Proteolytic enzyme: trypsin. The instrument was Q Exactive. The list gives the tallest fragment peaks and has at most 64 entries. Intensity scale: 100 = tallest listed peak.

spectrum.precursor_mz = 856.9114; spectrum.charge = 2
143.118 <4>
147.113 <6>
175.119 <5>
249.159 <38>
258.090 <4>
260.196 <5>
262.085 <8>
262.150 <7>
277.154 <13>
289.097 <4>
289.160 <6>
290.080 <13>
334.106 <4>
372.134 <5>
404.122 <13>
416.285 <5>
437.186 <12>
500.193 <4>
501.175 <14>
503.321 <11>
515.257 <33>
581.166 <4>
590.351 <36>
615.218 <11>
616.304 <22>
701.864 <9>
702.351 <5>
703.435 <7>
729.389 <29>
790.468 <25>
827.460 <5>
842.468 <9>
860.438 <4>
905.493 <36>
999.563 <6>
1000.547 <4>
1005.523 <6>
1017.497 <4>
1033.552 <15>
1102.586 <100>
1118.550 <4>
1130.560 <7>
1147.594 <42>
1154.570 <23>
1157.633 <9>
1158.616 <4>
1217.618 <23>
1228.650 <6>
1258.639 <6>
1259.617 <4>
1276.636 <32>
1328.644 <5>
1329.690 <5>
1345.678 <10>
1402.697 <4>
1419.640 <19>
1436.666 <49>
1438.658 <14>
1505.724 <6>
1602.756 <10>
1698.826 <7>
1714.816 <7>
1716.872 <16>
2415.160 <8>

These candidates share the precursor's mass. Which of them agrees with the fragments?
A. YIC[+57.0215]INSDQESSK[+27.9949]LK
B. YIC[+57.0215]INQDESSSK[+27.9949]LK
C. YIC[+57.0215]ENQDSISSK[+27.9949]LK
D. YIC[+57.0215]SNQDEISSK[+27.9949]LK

C. Counting the matched b and y ions gives 9 for A, 9 for B, 14 for C and 10 for D.

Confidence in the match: strong
Fragment assignments: y(1) = 147.113, y(2) = 260.196, y(3) = 416.285, y(4) = 503.321, y(5) = 590.351, y(6) = 703.435, y(7) = 790.468, y(8) = 905.493, y(9) = 1033.552, y(10) = 1147.594, y(11) = 1276.636, y(12) = 1436.666, b(2) = 277.154, b(3) = 437.186, y(10)-NH3 = 1130.560, y(11)-NH3 = 1259.617, y(12)-NH3 = 1419.640, a(2) = 249.159, internal-C[+57.0215]E-CO = 262.085, internal-C[+57.0215]E = 290.080, internal-C[+57.0215]EN = 404.122